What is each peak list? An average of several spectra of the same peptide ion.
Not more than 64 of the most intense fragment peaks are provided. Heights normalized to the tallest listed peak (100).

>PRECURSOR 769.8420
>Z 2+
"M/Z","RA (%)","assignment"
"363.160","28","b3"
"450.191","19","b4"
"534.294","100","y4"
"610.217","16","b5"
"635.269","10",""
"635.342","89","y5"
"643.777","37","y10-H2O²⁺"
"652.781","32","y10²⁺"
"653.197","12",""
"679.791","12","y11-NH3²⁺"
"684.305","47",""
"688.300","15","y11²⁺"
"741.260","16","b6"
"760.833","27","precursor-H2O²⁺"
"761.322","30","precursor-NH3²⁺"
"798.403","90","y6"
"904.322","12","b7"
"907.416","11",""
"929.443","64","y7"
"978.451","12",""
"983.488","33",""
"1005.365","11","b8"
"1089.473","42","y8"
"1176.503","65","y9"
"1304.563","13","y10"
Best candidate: YAQSC(cam)MYTPVYR
Reliability: 99%
PTMs: carbamidomethylation on C5
Elemental formula: C68H99N17O20S2
Theoretical neutral mass: 1537.6694 Da
Bonds covered: 8 of 11

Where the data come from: Material from Zea mays was analysed. For these spectra the fragmentation method was CID.